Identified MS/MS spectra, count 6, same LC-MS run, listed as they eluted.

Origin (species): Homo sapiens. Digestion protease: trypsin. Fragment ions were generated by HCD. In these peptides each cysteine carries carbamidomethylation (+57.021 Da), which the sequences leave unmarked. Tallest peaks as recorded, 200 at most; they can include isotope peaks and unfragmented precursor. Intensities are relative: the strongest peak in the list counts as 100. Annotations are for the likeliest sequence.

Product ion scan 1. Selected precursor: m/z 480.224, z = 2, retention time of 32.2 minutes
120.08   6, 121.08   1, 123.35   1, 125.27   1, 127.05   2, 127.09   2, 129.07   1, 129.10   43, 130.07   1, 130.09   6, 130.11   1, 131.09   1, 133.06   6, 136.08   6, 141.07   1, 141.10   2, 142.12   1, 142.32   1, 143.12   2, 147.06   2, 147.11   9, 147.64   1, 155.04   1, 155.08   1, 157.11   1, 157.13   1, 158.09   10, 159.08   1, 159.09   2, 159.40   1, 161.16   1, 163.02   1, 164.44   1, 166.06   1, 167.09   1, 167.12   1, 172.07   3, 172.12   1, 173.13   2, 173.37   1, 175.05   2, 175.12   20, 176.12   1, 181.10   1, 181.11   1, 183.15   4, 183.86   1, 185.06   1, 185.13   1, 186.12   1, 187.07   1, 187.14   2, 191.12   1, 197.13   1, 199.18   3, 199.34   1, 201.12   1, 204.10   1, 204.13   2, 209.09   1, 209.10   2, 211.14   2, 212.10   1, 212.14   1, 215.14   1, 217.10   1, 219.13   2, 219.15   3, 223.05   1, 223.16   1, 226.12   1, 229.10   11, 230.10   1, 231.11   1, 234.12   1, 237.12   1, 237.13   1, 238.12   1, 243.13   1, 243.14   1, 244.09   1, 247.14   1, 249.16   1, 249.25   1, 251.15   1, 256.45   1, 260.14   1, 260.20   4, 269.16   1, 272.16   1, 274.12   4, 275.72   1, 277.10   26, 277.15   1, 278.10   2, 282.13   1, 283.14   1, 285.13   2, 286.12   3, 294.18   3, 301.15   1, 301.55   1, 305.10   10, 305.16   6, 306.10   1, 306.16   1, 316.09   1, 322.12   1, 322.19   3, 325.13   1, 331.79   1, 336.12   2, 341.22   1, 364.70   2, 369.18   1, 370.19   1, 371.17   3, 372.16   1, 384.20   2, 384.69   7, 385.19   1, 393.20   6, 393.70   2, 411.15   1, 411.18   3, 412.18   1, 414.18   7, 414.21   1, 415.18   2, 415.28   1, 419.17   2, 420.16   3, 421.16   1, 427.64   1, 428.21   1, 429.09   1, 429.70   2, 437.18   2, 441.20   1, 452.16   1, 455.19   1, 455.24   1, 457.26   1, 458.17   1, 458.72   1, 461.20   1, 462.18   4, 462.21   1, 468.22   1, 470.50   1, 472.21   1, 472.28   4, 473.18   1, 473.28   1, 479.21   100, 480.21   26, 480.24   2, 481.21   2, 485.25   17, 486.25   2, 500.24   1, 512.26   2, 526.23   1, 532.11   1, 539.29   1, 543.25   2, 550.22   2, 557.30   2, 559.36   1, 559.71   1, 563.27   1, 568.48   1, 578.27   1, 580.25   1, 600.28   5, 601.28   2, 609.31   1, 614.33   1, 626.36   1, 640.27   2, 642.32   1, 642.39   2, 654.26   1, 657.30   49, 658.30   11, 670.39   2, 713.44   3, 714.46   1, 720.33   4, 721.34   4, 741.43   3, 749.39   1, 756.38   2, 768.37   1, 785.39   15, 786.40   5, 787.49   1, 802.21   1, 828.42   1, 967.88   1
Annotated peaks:
mz,ion
175.12,y1
322.19,y2
485.25,y3
600.28,y4
657.30,y5
785.39,y6
393.20,y6++
175.05,b1
157.11,y1-H2O
158.09,y1-NH3
305.16,y2-NH3
468.22,y3-NH3
640.27,y5-NH3
768.37,y6-NH3
384.69,y6-NH3++
285.13,b2-H2O
286.12,b2-NH3
458.17,b4-NH3
229.10,b4-H2O++
147.06,a1
186.12,int. KG
301.15,int. KGD
336.12,int. GDY
120.08,imm F
136.08,imm Y
121.08,imm F 13C
176.12,y1 13C
306.16,y2-NH3 13C
385.19,y6-NH3++ 13C
393.70,y6++ 13C
486.25,y3 13C
601.28,y4 13C
658.30,y5 13C
786.40,y6 13C
Proposed peptide: [Carbamyl]-MKGDYFR (confidence 99%)
Bonds covered: 6 of 6; Measured neutral mass: 958.433 Da

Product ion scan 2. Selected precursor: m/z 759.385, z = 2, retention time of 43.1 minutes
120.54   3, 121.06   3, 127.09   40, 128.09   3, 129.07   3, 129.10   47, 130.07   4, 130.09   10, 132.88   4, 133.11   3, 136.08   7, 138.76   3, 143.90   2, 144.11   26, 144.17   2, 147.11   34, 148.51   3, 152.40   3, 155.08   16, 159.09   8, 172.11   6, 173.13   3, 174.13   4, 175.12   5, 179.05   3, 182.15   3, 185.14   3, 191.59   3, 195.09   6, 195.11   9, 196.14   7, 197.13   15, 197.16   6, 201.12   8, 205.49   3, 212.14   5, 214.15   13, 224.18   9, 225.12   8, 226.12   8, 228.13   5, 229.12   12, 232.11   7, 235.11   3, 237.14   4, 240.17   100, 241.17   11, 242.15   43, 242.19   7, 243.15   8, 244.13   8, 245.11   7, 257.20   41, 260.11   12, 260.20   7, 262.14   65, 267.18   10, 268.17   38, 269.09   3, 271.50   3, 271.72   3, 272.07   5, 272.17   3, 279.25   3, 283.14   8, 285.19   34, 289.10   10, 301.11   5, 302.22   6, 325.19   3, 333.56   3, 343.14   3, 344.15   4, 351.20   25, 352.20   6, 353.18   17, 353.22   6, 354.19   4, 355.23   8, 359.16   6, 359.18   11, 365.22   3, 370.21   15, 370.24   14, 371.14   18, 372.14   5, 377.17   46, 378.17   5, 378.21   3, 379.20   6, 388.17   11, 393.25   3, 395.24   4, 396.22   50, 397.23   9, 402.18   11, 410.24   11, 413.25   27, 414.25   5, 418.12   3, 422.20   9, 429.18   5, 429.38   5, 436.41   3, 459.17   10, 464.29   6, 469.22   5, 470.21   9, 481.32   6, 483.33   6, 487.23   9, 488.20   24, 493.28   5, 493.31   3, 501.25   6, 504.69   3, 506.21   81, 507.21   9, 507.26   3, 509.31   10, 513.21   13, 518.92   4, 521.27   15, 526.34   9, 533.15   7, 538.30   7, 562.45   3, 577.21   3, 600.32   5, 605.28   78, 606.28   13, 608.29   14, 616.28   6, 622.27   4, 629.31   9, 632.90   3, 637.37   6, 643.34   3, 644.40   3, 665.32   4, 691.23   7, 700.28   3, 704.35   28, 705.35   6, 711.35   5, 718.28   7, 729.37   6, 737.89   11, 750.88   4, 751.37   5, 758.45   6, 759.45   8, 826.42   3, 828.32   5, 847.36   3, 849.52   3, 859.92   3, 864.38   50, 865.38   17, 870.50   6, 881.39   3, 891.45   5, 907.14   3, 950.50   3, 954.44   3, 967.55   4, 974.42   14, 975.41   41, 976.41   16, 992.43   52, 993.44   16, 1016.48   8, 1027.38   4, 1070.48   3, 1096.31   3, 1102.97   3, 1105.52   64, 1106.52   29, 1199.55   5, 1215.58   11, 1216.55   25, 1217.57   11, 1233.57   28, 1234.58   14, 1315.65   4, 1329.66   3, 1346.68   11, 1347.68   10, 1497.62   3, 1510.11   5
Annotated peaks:
mz,ion
147.11,y1
262.14,y2
377.17,y3
506.21,y4
605.28,y5
704.35,y6
864.38,y7
992.43,y8
1105.52,y9
1233.57,y10
172.11,b1
285.19,b2
413.25,b3
526.34,b4
129.10,y1-H2O
130.09,y1-NH3
244.13,y2-H2O
245.11,y2-NH3
359.16,y3-H2O
488.20,y4-H2O
847.36,y7-NH3
974.42,y8-H2O
975.41,y8-NH3
1216.55,y10-NH3
608.29,y10-H2O++
665.32,y11-NH3++
267.18,b2-H2O
268.17,b2-NH3
395.24,b3-H2O
396.22,b3-NH3
509.31,b4-NH3
637.37,b5-NH3
144.11,a1
257.20,a2
750.88,parent-NH3++
201.12,int. VE-CO
214.15,int. LQ-CO
229.12,int. VE
232.11,int. CV-CO
242.15,int. LQ
260.11,int. CV
289.10,int. QC
344.15,int. VED
355.23,int. LQI
359.18,int. CVV
370.21,int. QIQ
388.17,int. QCV
402.18,int. IQC
459.17,int. VEDD
487.23,int. QCVV
501.25,int. IQCV
243.15,int. LQ 13C
378.17,y3 13C
397.23,b3-NH3 13C
414.25,b3 13C
507.21,y4 13C
606.28,y5 13C
705.35,y6 13C
865.38,y7 13C
976.41,y8-NH3 13C
993.44,y8 13C
1106.52,y9 13C
1217.57,y10-NH3 13C
1234.58,y10 13C
Proposed peptide: [Carbamyl]-KLQIQCVVEDDK (confidence 99%)
Bonds covered: 11 of 11; Measured neutral mass: 1516.755 Da

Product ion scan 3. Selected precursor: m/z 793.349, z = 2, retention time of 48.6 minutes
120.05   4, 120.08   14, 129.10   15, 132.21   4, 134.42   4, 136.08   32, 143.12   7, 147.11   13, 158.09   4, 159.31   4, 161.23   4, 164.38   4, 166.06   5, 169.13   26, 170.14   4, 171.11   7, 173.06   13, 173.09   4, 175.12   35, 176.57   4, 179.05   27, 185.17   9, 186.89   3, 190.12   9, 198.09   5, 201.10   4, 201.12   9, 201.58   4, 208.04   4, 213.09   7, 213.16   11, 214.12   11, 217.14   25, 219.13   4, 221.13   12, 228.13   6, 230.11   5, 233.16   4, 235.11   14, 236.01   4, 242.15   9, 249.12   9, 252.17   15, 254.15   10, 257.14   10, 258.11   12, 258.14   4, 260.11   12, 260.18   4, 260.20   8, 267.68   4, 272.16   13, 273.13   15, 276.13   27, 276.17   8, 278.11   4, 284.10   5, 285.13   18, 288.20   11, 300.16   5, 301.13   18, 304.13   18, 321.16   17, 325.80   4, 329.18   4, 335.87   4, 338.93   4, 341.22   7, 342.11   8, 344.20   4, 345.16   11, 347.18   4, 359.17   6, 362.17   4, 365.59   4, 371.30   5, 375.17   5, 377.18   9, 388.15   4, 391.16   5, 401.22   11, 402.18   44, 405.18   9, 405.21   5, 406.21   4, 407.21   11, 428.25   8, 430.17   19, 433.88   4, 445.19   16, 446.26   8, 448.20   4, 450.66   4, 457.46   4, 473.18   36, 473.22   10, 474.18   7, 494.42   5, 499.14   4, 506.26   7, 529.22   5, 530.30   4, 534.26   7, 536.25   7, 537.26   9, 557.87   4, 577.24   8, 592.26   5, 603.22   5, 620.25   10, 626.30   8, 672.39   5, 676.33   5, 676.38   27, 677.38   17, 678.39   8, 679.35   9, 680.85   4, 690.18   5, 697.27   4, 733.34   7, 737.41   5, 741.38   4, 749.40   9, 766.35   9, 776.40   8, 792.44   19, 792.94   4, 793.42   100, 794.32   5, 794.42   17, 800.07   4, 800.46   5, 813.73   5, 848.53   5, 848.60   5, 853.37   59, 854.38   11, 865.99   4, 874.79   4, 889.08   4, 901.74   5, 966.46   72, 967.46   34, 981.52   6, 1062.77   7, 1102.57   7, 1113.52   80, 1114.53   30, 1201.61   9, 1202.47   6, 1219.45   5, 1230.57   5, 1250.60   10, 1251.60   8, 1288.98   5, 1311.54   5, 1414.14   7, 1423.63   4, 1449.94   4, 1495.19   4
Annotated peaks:
mz,ion
175.12,y1
276.17,y2
407.21,y3
536.25,y4
766.35,y6
853.37,y7
966.46,y8
1113.52,y9
173.06,b1
473.18,b3
620.25,b4
733.34,b5
158.09,y1-NH3
445.19,a3
592.26,a4
448.20,int. YHF
120.08,imm F
136.08,imm Y
474.18,b3 13C
854.38,y7 13C
967.46,y8 13C
1114.53,y9 13C
Proposed peptide: [Carbamyl]-EYHFISTEEMTR (confidence 99%)
Bonds covered: 9 of 11; Protein match: 55 kDa erythrocyte membrane protein (MPP1, Q00013); Measured neutral mass: 1584.683 Da

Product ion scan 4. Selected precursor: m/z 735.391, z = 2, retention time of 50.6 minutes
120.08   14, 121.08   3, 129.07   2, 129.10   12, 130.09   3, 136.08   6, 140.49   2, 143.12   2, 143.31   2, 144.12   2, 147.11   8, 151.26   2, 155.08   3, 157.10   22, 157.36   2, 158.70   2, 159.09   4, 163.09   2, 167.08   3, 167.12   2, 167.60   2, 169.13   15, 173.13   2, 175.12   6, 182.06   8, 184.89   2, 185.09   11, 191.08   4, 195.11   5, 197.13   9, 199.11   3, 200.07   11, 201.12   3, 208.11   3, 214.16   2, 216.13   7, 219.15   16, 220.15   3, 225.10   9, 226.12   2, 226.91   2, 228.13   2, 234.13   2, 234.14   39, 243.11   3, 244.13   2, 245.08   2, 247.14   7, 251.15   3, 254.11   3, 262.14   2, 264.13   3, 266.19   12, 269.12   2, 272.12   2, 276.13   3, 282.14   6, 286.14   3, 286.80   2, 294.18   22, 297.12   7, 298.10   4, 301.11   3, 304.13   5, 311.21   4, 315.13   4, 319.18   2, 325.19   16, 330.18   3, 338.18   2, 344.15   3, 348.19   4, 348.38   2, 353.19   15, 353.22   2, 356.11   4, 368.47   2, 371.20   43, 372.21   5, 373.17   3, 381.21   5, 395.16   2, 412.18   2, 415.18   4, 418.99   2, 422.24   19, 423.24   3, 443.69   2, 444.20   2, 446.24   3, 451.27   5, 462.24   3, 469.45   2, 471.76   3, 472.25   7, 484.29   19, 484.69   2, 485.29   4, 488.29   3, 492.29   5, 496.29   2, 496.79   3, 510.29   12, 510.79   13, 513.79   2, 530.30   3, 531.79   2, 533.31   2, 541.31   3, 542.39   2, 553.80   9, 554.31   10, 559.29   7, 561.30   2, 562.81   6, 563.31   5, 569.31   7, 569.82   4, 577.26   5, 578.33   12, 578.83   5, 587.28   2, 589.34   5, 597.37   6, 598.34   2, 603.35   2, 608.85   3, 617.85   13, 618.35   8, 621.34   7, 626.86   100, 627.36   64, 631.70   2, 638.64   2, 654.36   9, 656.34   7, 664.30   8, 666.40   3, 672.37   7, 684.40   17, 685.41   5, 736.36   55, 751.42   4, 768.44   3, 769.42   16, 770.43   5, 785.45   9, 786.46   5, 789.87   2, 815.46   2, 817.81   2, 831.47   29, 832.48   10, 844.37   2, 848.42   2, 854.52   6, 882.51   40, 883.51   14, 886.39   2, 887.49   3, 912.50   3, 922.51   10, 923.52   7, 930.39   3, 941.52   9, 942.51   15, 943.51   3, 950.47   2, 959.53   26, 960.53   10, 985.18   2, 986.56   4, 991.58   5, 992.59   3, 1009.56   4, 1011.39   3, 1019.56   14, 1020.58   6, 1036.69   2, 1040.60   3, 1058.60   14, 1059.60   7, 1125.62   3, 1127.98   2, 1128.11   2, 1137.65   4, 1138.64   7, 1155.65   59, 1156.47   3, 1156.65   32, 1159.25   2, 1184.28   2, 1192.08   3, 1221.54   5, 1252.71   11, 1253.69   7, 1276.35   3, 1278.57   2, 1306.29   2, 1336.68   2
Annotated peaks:
mz,ion
147.11,y1
234.14,y2
371.20,y3
484.29,y4
597.37,y5
684.40,y6
831.47,y7
959.53,y8
1058.60,y9
1155.65,y10
578.33,y10++
1252.71,y11
626.86,y11++
315.13,b3
412.18,b4
129.10,y1-H2O
130.09,y1-NH3
216.13,y2-H2O
353.19,y3-H2O
666.40,y6-H2O
941.52,y8-H2O
942.51,y8-NH3
471.76,y8-NH3++
1040.60,y9-H2O
617.85,y11-H2O++
200.07,b2-H2O
297.12,b3-H2O
157.10,int. SP-CO
167.08,int. SP-H2O
167.12,int. PP-CO
169.13,int. PV-CO
173.13,int. SL-CO
185.09,int. SP
195.11,int. PP
197.13,int. PV
201.12,int. SL
225.10,int. HS
228.13,int. VQ
251.15,int. LH
264.13,int. SPP-H2O
276.13,int. QF
282.14,int. SPP
294.18,int. PPV
325.19,int. PVQ
330.18,int. FSL-H2O
338.18,int. LHS
348.19,int. FSL
381.21,int. SPPV
422.24,int. PPVQ
451.27,int. SLLH
462.24,int. VQFS
472.25,int. PVQF
559.29,int. PVQFS
569.31,int. PPVQF
656.34,int. PPVQFS
672.37,int. PVQFSL
120.08,imm F
121.08,imm F 13C
372.21,y3 13C
423.24,int. PPVQ 13C
485.29,y4 13C
578.83,y10++ 13C
618.35,y11-H2O++ 13C
627.36,y11++ 13C
685.41,y6 13C
832.48,y7 13C
943.51,y8-NH3 13C
960.53,y8 13C
1059.60,y9 13C
1156.65,y10 13C
Proposed peptide: [Carbamyl]-SSPPVQFSLLHSK (confidence 99%)
Bonds covered: 11 of 12; Protein match: AP-2 complex subunit alpha-1 (AP2A1, O95782); Measured neutral mass: 1468.767 Da

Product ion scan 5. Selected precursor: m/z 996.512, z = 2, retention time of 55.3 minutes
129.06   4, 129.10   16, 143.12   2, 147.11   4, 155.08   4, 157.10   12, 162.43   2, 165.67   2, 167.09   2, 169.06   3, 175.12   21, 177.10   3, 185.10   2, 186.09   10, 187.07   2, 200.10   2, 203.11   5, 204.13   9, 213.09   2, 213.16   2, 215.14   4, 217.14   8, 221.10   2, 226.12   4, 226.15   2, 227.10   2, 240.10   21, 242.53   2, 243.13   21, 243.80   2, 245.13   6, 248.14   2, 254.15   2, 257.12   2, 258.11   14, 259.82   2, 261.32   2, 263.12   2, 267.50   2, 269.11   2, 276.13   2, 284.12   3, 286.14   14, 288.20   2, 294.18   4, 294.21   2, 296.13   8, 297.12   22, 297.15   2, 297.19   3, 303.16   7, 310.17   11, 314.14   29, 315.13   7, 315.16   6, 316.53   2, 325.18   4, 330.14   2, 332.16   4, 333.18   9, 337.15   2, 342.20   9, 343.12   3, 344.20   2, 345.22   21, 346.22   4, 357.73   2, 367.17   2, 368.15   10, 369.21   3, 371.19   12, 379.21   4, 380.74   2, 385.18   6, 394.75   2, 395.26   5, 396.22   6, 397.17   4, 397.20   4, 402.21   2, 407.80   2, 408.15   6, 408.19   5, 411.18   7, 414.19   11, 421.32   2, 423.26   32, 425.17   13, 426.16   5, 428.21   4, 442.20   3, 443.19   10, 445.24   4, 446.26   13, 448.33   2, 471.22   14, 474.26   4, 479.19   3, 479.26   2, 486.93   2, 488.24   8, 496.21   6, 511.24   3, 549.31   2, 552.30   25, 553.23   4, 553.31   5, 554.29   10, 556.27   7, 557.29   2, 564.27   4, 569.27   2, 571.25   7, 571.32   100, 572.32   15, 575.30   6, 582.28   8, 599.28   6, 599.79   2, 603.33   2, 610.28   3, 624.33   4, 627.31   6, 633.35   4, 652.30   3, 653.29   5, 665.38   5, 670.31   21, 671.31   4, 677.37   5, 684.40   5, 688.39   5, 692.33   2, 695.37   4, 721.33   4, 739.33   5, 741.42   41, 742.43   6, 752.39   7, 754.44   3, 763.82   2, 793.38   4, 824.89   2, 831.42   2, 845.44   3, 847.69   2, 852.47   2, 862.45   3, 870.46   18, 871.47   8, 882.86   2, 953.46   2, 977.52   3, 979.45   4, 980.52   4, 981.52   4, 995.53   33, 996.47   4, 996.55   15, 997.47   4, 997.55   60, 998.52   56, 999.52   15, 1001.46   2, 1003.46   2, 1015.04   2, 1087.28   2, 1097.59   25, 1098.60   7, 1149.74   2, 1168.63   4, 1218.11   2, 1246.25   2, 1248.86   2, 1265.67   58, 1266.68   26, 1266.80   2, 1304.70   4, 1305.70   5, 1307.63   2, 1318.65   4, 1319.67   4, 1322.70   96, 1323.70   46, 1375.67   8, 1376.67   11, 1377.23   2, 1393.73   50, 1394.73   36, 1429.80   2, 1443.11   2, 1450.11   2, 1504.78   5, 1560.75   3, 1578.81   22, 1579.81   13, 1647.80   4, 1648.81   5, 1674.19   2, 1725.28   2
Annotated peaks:
mz,ion
175.12,y1
288.20,y2
345.22,y3
474.26,y4
571.32,y5
684.40,y6
741.42,y7
870.46,y8
998.52,y9
1097.59,y10
1168.63,y11
1265.67,y12
633.35,y12++
1322.70,y13
1393.73,y14
1578.81,y16
157.10,b1
286.14,b2
414.19,b3
471.22,b4
599.28,b5
670.31,b6
554.29,y5-NH3
624.33,y12-H2O++
752.39,y15-H2O++
397.17,b3-NH3
652.30,b6-H2O
653.29,b6-NH3
129.10,a1
129.06,int. AG
155.08,int. GP
169.06,int. EG-H2O
186.09,int. QG
187.07,int. EG
200.10,int. QA
226.12,int. AGP
227.10,int. PE
240.10,int. EQ-H2O
257.12,int. GQA
258.11,int. EQ
284.12,int. PEG
297.12,int. EQG-H2O
297.15,int. AGPA
314.14,int. QGQ
315.13,int. EQG
325.18,int. GPAV
385.18,int. QGQA
396.22,int. PAVQ
397.20,int. EGLP
428.21,int. AVQE
443.19,int. EQGQ
582.28,int. PAVQEG
346.22,y3 13C
572.32,y5 13C
671.31,b6 13C
742.43,y7 13C
871.47,y8 13C
999.52,y9 13C
1266.68,y12 13C
1323.70,y13 13C
1394.73,y14 13C
1579.81,y16 13C
Proposed peptide: [Carbamyl]-LEQGQAGPAVQEGLPEGLR (confidence 99%)
Bonds covered: 18 of 18; Protein match: Ras-related protein Rab-44 (RAB44, Q7Z6P3); Measured neutral mass: 1991.009 Da

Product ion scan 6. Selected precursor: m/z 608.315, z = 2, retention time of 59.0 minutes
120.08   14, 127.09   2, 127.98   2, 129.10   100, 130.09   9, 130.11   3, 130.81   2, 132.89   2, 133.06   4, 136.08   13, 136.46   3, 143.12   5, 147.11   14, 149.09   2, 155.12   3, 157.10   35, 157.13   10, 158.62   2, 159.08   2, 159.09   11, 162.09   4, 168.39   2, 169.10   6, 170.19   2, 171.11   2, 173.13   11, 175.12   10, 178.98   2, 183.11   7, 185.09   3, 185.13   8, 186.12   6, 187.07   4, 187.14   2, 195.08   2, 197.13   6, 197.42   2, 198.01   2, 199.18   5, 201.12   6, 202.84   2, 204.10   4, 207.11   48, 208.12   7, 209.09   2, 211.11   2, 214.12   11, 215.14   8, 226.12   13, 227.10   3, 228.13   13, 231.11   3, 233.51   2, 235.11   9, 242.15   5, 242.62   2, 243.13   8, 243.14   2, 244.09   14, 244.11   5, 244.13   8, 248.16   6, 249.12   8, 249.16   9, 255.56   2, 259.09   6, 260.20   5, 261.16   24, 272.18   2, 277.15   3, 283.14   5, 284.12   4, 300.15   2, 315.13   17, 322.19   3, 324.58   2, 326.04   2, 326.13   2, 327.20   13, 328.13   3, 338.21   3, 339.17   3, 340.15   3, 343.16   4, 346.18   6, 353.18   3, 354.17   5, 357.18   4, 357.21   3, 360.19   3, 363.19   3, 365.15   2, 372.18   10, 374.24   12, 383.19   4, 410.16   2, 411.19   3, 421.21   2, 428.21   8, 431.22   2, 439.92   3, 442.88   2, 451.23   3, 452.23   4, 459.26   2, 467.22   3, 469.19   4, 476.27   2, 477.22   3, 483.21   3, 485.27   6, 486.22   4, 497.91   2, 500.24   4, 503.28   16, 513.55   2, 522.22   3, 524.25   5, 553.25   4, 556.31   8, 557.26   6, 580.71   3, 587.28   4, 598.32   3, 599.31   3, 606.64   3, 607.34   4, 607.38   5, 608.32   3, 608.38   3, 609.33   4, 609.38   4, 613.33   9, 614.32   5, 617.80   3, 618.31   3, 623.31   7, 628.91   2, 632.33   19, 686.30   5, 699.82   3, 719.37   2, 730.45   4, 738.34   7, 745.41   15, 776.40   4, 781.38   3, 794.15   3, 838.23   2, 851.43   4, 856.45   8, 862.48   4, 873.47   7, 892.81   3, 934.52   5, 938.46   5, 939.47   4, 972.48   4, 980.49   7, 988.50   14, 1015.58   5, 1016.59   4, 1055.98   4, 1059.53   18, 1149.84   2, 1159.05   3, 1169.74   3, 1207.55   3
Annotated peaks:
mz,ion
147.11,y1
261.16,y2
374.24,y3
503.28,y4
632.33,y5
745.41,y6
873.47,y7
988.50,y8
1059.53,y9
157.10,b1
228.13,b2
343.16,b3
130.09,y1-NH3
243.14,y2-H2O
244.13,y2-NH3
357.21,y3-NH3
485.27,y4-H2O
614.32,y5-H2O
856.45,y7-NH3
129.10,a1
599.31,parent-H2O++
315.13,int. ADQ
354.17,int. LEE-H2O
357.18,int. DQL
372.18,int. LEE
428.21,int. ADQL
486.22,int. DQLE
500.24,int. QLEE
130.11,a1 13C
Proposed peptide: [Carbamyl]-IADQLEELNK (confidence 99%)
Bonds covered: 9 of 9; Protein match: BAG family molecular chaperone regulator 1 (BAG1, Q99933); Measured neutral mass: 1214.615 Da